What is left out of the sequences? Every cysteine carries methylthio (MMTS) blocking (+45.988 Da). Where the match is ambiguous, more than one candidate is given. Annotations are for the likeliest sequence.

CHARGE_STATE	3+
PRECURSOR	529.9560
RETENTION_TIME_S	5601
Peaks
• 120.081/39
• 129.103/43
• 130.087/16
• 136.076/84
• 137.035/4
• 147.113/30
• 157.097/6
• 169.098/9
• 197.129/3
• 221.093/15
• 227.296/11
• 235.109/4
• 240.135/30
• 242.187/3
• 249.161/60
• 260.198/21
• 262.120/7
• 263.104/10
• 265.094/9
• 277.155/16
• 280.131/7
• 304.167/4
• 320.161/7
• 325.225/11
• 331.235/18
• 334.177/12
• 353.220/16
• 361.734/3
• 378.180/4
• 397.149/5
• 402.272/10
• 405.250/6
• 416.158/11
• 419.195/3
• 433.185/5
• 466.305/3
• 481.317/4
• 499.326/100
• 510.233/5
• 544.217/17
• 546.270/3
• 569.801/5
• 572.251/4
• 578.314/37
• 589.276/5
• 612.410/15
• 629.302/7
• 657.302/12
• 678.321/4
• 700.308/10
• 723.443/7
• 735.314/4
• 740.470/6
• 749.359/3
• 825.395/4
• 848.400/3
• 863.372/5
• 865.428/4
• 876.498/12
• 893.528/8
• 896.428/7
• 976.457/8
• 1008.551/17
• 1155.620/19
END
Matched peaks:
* 147.113 = y1
* 260.198 = y2
* 331.235 = y3
* 402.272 = y4
* 499.326 = y5
* 612.410 = y6
* 740.470 = y7
* 893.528 = y8
* 1008.551 = y9
* 1155.620 = y10
* 578.314 = y10 2+
* 277.155 = b2
* 334.177 = b3
* 848.400 = b7
* 976.457 = b8
* 129.103 = y1-H2O
* 130.087 = y1-NH3
* 242.187 = y2-H2O
* 723.443 = y7-NH3
* 876.498 = y8-NH3
* 569.801 = y10-NH3 2+
* 249.161 = a2
* 157.097 = internal-GV
* 169.098 = internal-PA
* 221.093 = internal-YG
* 235.109 = internal-FD-CO
* 240.135 = internal-PAA
* 263.104 = internal-FD
* 304.167 = internal-GVF
* 320.161 = internal-YGV
* 353.220 = internal-LPAA
* 397.149 = internal-DH(+15.99)Q
* 416.158 = internal-FDH(+15.99)
* 419.195 = internal-GVFD
* 510.233 = internal-DH(+15.99)QL
* 544.217 = internal-FDH(+15.99)Q
* 120.081 = immonium F
* 136.076 = immonium Y
Likeliest peptide: IYGVFDH(+15.99)QLPAALK (90%)
Modified residues: oxidation on H7; Chemical formula: C75H114N18O20; Error: +0.3 ppm; Matched intensity: 83%; Backbone bonds with an ion: 12 of 13; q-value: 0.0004; Organism: Arabidopsis thaliana

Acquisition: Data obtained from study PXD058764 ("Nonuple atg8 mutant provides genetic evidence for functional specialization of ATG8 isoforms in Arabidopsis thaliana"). Species: Arabidopsis thaliana. Sample conditions: strain: Col-0; material: seedlings, 7-day-old; extract: streptavidin pull-down of biotinylated proteins, on-bead trypsin digest. The protease used was trypsin. Note that the data were acquired on Orbitrap Exploris 480 with HCD fragmentation.